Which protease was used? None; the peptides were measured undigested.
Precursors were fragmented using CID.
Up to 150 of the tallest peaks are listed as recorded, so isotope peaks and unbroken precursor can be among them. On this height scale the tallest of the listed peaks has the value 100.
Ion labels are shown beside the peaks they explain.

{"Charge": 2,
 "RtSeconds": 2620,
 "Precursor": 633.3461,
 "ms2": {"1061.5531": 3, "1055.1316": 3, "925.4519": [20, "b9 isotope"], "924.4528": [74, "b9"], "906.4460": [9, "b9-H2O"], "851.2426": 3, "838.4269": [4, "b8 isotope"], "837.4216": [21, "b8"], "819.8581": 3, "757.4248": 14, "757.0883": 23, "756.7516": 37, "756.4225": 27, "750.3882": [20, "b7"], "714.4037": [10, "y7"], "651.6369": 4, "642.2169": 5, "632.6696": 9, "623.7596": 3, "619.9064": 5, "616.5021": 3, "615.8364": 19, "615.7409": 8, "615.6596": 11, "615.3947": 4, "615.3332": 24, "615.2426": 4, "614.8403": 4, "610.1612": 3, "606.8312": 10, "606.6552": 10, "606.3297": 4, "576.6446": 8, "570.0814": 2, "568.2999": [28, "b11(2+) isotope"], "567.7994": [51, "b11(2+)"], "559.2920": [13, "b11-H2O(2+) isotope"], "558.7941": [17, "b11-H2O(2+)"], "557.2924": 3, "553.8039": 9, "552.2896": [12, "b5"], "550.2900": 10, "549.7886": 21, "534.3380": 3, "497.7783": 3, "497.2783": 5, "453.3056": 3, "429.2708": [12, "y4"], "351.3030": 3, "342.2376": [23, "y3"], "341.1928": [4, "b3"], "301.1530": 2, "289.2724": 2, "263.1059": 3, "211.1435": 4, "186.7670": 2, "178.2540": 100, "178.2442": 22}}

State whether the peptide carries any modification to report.
No.

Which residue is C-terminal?
L/I (leucine or isoleucine).

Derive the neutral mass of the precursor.
With 1.00728 as the proton mass, (m/z − 1.00728) × 2 = 1264.678 Da.

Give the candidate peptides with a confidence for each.
SPRPNPTSSPLL
P(correct): 99%

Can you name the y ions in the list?
y3, y4 and y7.

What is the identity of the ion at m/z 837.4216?
You are looking at b8 at m/z 837.4216, which corresponds to the first 8 residues (SPRPNPTS), charge 1+.